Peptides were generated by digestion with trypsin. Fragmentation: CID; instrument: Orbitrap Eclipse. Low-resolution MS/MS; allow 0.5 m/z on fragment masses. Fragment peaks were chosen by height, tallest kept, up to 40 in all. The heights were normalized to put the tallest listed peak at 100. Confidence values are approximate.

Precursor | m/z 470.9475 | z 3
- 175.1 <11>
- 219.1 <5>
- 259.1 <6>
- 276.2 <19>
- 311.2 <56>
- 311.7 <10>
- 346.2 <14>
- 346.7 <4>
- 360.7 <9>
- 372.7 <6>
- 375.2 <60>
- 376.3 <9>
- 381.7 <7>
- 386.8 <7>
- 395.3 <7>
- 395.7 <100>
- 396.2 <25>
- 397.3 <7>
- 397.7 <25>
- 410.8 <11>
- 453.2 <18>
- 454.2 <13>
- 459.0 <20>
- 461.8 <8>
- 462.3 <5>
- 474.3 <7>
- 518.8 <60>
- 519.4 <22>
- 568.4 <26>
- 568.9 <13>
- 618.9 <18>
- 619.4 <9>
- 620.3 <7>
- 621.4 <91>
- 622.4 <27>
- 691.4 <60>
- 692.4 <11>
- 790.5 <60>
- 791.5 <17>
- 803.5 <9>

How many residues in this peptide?
Its length is 10 residues.

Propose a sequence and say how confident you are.
[+304.2071]-SIDAVFVVTR
Posterior probability: 0.99

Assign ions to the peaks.
y1+ = 175.1, y2+ = 276.2, y3+ = 375.2, y4+ = 474.3, y5+ = 621.4, y5++ = 311.2, y6++ = 360.7, b4+ = 691.4, b5+ = 790.5, b5++ = 395.7, b7++ = 518.8, b8++ = 568.4, b9++ = 618.9, y2-NH3+ = 259.1, b5-H2O++ = 386.8, y3+ M+1 = 376.3, y5+ M+1 = 622.4, b4+ M+1 = 692.4

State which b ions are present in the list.
b4, b5, b7, b8 and b9.

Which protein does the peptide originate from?
Myo-inositol 2-dehydrogenase (KY5_0161c, A0A291Q0G0), residues 470 to 479.

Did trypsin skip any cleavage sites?
None present.

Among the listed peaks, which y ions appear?
y1, y2, y3, y4, y5 and y6.